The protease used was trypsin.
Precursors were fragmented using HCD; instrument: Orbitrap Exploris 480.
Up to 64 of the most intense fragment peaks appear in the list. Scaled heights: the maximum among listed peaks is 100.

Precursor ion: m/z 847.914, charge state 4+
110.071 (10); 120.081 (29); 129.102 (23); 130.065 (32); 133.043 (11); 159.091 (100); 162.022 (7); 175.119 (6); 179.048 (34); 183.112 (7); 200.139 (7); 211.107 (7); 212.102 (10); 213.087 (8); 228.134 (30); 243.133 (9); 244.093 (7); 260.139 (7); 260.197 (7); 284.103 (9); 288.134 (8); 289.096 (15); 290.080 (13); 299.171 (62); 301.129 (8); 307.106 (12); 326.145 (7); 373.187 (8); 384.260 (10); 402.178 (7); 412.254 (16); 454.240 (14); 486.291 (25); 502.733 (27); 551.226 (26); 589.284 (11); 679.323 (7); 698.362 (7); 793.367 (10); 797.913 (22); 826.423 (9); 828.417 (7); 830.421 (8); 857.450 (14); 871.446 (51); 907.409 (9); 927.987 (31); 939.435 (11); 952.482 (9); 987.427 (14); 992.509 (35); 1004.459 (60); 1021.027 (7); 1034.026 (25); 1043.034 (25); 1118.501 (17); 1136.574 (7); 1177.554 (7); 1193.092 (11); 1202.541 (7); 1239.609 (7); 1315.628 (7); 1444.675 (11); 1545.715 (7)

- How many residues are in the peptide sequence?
  29 residues long.

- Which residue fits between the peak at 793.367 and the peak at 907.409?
  Observed difference: 114.042. Matching residue: asparagine (N). Residue mass: 114.043.

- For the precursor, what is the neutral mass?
  By the relation M = (m/z − 1.00728) × 4, M is 3387.627 Da.

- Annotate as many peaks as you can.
  immonium F at 120.081 | immonium C(cam) at 133.043 | immonium W at 159.091 | y1 at 179.048 | a2 at 200.139 | b2-NH3 at 211.107 | internal NP at 212.102 | internal PD at 213.087 | b2 at 228.134 | internal IE at 243.133 | internal EGG at 244.093 | internal TW-CO at 260.139 | internal TW at 288.134 | y2-H2O at 289.096 | y2-NH3 at 290.080 | b3 at 299.171 | internal WN at 301.129 | y2 at 307.106 | internal NPN at 326.145 | internal PFQ at 373.187 | a4 at 384.260 | internal TWN at 402.178 | b4 at 412.254 | internal PNNK at 454.240 | y8 2+ at 502.733 | y4 at 551.226 | y5 at 679.323 | internal PNNKPF at 698.362 | y6 at 793.367 | b15 2+ at 797.913 | b16 2+ at 871.446 | y7 at 907.409 | b17 2+ at 927.987 | y8-NH3 at 987.427 | b18 2+ at 992.509 | y8 at 1004.459 | b19-H2O 2+ at 1034.026 | b19 2+ at 1043.034 | y9 at 1118.501 | b21 2+ at 1193.092

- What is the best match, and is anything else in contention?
  1. LNALKPDNRIESEGGFIETWNPNNKPFQC[Carbamidomethyl] | 99%

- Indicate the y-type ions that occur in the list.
  y1, y2, y4, y5, y6, y7, y8 and y9.

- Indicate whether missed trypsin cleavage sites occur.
  The enzyme failed to cut after R9, giving a count of 1.

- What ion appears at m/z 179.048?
  The peak at m/z 179.048 is the ion y1, which here means the last residue (C), charge 1+.